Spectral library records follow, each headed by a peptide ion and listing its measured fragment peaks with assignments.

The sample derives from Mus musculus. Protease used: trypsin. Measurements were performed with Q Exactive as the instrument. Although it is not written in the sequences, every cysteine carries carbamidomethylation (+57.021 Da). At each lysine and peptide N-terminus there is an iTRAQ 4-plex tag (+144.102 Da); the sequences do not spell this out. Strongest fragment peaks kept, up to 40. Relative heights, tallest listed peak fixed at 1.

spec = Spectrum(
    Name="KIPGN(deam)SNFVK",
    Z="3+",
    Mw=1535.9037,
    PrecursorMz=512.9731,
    mz=[110.07, 120.08, 136.08, 145.11, 163.12, 175.12, 195.16, 209.16, 228.18, 251.70, 265.70, 270.11, 291.21, 342.74, 351.74, 390.28, 400.25, 404.30, 405.26, 414.28, 417.31, 461.73, 466.24, 500.79, 502.39, 518.27, 518.34, 525.32, 530.39, 537.35, 586.33, 589.38, 603.30, 651.40, 655.40, 672.37, 716.39, 738.43, 801.41, 853.45],
    abundance=[0.569, 0.151, 0.133, 0.266, 0.111, 0.182, 0.132, 0.178, 0.098, 0.143, 0.175, 0.090, 1.000, 0.163, 0.097, 0.485, 0.658, 0.111, 0.075, 0.079, 0.135, 0.137, 0.087, 0.100, 0.085, 0.073, 0.144, 0.129, 0.185, 0.175, 0.083, 0.111, 0.190, 0.085, 0.104, 0.094, 0.097, 0.314, 0.080, 0.088],
    annotation=["", "imm(F)", "", "tag ion", "", "", "", "b1^2", "", "", "b2^2", "int PGN(deam)", "y1", "b4^2", "", "y2", "b5^2", "", "", "", "b1", "", "", "b7^2", "a2", "", "", "", "b2", "y3", "", "", "", "y4", "", "", "", "y5", "", "y6"]
)
Reliability: high, 99%

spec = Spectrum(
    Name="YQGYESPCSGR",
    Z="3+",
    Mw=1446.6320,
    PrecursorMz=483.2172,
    mz=[102.06, 110.07, 136.08, 145.11, 158.09, 175.12, 232.14, 272.17, 288.20, 288.63, 291.21, 308.17, 319.17, 348.24, 392.26, 404.30, 406.24, 436.23, 460.25, 463.26, 477.30, 479.20, 489.24, 493.25, 494.78, 505.35, 569.28, 576.26, 628.32, 634.39, 636.33, 656.32, 663.29, 733.46, 750.39, 785.36, 820.34, 820.49, 821.42, 822.42],
    abundance=[0.105, 0.078, 0.381, 0.420, 0.097, 0.422, 0.233, 0.326, 0.144, 0.180, 1.000, 0.091, 0.148, 0.087, 0.338, 0.091, 0.150, 0.094, 0.252, 0.081, 0.341, 0.367, 0.189, 0.339, 0.081, 0.174, 0.076, 0.430, 0.195, 0.150, 0.116, 0.155, 0.146, 0.119, 0.101, 0.093, 0.117, 0.524, 0.183, 0.247],
    annotation=["imm(E)", "", "imm(Y)", "tag ion", "y1-NH3", "y1", "y2", "", "", "y5^2", "", "b1", "y3", "", "", "", "", "b2", "", "", "", "y4", "", "b3", "", "", "", "y5", "a4", "", "", "b4", "y6", "", "", "b5", "", "", "", ""]
)
Reliability: high, 99%